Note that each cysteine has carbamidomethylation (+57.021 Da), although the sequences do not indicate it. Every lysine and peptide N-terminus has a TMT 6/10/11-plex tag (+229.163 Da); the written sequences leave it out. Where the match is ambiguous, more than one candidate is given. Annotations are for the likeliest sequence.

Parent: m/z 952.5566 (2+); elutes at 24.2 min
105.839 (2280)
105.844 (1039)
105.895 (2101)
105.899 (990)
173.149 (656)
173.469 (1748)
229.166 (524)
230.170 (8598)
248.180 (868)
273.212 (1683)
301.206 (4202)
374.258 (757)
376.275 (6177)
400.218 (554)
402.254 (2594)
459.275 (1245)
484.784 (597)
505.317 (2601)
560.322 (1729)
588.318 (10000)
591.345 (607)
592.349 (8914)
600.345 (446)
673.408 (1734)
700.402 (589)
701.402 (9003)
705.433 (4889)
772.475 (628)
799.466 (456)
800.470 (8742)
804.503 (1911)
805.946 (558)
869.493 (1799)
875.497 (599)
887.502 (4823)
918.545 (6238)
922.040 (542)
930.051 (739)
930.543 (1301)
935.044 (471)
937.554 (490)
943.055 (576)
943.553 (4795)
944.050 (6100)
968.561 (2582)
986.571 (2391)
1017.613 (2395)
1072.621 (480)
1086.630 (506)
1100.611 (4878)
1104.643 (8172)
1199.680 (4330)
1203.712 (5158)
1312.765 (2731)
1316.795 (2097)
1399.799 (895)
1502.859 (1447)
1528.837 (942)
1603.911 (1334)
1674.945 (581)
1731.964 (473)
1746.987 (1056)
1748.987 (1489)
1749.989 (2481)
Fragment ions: 588.32 b4, 701.40 b5, 592.35 y3, 800.47 b6, 230.17 tag ion, 1104.64 y8, 918.55 y6, 376.28 y1, 944.05 prec-NH3++, 1203.71 y9, 705.43 y4, 1100.61 b9, 887.50 b7, 943.55 prec-H2O++, 1199.68 b10, 301.21 b1, 1312.77 b11, 505.32 y2, 402.25 b2, 968.56 b8-H2O, 1017.61 y7, 986.57 b8, 1316.80 y10, 804.50 y5, 869.49 b7-H2O, 673.41 a5, 560.32 a4, 273.21 a1, 1502.86 y12, 1603.91 y13, 459.28 b3, 1528.84 b13, 1399.80 b12, 374.26 a2, 772.48 a6, 400.22 internal VSVN, 1086.63 y8-H2O, 1072.62 a9
Ranking:
1. ATGEIVSVNVISEK	secure, 99%
Modifications: only the fixed ones; Calculated monoisotopic mass: 1903.1032 Da; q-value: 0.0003; Protein's organism: Chaetomium thermophilum; Neutral mass: 1903.099 Da

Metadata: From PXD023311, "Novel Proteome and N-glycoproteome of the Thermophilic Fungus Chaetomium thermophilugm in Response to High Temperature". The sample was obtained from Thermochaetoides thermophila. Recorded for this sample: strain: CGMCC 3.17990; material: mycelium; medium: CCM medium; time: 3 days growth; temperature: 30, 50 and 55 °C mixed in one TMT set; fraction: 1. Enzyme used for proteolysis: trypsin. Recorded with HCD fragmentation (instrument: Q Exactive Plus).